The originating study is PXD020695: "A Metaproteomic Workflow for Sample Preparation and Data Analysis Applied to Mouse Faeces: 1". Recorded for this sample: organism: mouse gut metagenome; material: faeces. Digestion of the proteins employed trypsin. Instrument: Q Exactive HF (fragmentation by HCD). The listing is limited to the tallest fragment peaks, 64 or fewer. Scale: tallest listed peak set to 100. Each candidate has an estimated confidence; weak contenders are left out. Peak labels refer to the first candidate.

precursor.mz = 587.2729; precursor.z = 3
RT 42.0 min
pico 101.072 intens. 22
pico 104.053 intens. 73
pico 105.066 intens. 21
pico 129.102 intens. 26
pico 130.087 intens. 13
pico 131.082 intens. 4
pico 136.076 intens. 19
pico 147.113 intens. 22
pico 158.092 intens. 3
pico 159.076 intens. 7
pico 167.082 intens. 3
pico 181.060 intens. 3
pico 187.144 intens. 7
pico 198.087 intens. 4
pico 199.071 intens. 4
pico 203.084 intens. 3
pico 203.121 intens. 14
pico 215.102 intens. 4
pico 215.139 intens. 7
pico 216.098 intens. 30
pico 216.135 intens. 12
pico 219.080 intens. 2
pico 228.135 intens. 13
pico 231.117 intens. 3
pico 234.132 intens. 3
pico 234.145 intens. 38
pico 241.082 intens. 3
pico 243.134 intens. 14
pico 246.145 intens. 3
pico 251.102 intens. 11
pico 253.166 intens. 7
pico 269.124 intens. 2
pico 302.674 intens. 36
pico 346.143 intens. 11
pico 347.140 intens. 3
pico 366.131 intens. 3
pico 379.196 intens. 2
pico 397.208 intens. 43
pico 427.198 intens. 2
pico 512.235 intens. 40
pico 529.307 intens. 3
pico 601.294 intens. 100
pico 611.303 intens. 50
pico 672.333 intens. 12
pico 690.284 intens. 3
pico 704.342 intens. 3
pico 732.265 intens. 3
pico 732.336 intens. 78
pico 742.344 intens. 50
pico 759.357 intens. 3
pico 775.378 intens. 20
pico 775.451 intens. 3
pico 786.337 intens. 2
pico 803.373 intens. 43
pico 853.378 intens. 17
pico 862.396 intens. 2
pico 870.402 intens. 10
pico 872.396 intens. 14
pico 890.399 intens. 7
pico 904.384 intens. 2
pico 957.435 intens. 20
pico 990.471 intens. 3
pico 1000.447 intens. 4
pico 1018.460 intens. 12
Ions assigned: y1 (147.113); y2 (234.145); y3 (397.208); y7 (870.402); y8 (957.435); b5 (601.294); b6 (732.336); b7 (803.373); b8 (890.399); y1-H2O (129.102); y1-NH3 (130.087); y2-H2O (216.135); y3-H2O (379.196); y7-NH3 (853.378); b2-NH3 (253.166); b8-H2O (872.396); a6 (704.342); a7 (775.378); internal AS-CO (131.082); internal AS (159.076); internal MA (203.084); internal MV-CO (203.121); internal MV (231.117); internal YS (251.102); immonium M (104.053); immonium Y (136.076)
Sequence: IRDTDMASEMVNYSK
Assignment confidence: firm
Molecular formula: C72H118N20O27S2 | Calculated mass: 1758.7917 Da | Precursor error: +3.0 ppm | Explained intensity: 61% | Bonds covered: 7 of 14 | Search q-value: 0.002 | Observed mass: 1758.797 Da | Stretches of unproven order: I1-D5, E9-N12